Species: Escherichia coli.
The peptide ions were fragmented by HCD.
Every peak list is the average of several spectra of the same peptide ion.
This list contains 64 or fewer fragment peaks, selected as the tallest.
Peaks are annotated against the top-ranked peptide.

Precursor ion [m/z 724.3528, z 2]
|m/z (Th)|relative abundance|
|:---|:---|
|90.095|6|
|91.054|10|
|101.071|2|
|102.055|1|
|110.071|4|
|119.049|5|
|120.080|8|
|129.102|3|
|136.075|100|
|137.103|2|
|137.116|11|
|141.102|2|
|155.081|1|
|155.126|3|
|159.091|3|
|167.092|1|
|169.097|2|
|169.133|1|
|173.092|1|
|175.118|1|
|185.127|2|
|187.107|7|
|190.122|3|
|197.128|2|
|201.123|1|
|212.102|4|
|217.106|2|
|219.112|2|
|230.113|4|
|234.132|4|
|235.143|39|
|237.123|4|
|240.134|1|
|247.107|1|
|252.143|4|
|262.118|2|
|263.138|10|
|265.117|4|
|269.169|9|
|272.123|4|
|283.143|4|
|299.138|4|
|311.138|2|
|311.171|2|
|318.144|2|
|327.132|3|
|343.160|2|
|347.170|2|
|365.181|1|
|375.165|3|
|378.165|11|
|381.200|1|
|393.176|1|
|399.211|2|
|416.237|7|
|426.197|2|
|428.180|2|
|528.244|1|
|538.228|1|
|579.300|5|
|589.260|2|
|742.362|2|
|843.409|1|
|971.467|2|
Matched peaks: 120.080: Imm-F, 136.075: Imm-Y, 137.116: y1-H2O, 155.081: int AT-H2O, 155.126: y1, 173.092: int AT, 212.102: int GAT-H2O, 230.113: int GAT, 235.143: a2, 237.123: int TY-CO, 247.107: int TY-H2O, 252.143: y2-NH3, 262.118: int FN, 263.138: b2, 265.117: int TY, 269.169: y2, 272.123: int DVG, 283.143: int YF-CO, 299.138: int YY-CO, 311.138: int YF, 327.132: int YY, 343.160: int DVGA, 378.165: b3, 393.176: int GATY, 399.211: y3-NH3, 416.237: y3, 428.180: int TYY, 579.300: y4, 742.362: y5, 843.409: y6, 971.467: y8
Putative peptide: YVDVGATYYFNK[+8.0142]
Posterior probability: 99%
Calculated mass: 1446.6911 Da | Bonds covered: 9 of 11